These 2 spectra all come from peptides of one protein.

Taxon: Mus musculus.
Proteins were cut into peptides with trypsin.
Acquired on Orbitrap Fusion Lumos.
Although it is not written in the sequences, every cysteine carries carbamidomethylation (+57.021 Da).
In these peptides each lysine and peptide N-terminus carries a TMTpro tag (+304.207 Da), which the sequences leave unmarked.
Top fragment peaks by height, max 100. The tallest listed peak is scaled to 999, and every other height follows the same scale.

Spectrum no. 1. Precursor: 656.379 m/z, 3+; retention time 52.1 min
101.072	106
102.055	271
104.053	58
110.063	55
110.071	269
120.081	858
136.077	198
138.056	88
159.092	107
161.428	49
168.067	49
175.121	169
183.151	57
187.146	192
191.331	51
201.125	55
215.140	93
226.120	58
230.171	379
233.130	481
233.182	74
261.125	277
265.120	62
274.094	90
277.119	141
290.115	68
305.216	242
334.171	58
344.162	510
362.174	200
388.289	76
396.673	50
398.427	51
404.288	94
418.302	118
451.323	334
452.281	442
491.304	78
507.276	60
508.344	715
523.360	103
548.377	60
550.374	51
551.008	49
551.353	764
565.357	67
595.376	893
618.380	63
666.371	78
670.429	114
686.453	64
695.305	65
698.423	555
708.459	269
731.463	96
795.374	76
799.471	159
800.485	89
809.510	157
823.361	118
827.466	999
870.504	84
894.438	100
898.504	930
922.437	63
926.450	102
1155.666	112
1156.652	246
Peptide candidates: {"FVFEAPYTLSGK": "99%"}
Interpreted peaks:
* 102.06 = immonium E
* 120.08 = immonium F
* 136.08 = immonium Y
* 187.15 = int(TL-CO)
* 201.13 = int(LS)
* 215.14 = int(TL)
* 233.13 = int(PY-CO)
* 261.13 = int(PY)
* 265.12 = int(YT)
* 277.12 = int(FE)
* 305.22 = tag ion
* 344.16 = int(PYT-H2O)
* 362.17 = int(PYT)
* 451.32 = y1
* 452.28 = b1
* 508.34 = y2
* 523.36 = a2
* 551.35 = b2
* 595.38 = y3
* 670.43 = a3
* 698.42 = b3
* 708.46 = y4
* 799.47 = a4
* 809.51 = y5
* 827.47 = b4
* 870.50 = a5
* 898.50 = b5

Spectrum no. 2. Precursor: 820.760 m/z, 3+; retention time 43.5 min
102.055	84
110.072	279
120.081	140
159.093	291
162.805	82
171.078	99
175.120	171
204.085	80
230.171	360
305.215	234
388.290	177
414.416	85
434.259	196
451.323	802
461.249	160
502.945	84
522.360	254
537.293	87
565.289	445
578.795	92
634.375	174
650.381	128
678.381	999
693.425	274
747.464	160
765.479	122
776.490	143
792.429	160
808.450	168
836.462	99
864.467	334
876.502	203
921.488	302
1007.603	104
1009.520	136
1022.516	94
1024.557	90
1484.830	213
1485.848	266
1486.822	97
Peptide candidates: {"EMLWGTSTQLSNDGNAK": "90%"}
Interpreted peaks:
* 102.06 = immonium E
* 159.09 = immonium W
* 305.22 = tag ion
* 434.26 = b1
* 451.32 = y1
* 522.36 = y2
* 565.29 = b2
* 650.38 = a3
* 678.38 = b3
* 693.43 = y4
* 808.45 = y5
* 864.47 = b4
* 921.49 = b5
* 1009.52 = y7
* 1022.52 = b6

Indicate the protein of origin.
Dedicator of cytokinesis protein 11 (Dock11, A2AF47).